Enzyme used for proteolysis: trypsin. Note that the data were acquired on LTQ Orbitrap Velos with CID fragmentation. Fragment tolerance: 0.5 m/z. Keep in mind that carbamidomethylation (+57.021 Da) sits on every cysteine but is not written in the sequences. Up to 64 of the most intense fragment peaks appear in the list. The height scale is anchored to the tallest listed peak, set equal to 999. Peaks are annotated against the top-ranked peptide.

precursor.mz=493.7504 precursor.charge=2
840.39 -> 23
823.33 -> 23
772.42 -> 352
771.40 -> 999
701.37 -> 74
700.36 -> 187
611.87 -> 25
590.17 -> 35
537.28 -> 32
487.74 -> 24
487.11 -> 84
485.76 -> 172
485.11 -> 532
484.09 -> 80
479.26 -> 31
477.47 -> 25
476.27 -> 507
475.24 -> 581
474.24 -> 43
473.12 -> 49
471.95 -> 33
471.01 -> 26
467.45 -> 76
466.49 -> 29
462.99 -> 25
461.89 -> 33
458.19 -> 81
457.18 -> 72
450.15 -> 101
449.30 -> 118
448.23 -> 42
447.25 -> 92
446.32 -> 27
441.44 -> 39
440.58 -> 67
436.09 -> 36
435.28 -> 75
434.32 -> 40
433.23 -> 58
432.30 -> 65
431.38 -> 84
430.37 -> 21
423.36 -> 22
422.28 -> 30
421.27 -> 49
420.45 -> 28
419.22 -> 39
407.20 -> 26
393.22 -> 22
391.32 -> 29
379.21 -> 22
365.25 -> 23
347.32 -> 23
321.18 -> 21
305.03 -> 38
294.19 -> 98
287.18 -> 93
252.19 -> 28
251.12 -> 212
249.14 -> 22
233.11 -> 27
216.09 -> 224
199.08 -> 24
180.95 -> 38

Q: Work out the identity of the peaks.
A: 537.28 [y4], 700.36 [y5 +Y], 771.40 [y6 +A], 216.09 [b2 +SQ], 287.18 [b3 +A], 840.39 [b7], 199.08 [b2-NH3], 823.33 [b7-NH3], 485.11 [prec-H2O^2], 701.37 [y5 iso1], 772.42 [y6 iso1]

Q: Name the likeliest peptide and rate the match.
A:
1) SQAYNYLK 0.98

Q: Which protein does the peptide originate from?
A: Probable plasmid partition protein (Q8RKU4), residues 86 to 93 (shared; other genes: 1).

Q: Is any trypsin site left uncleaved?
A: Zero.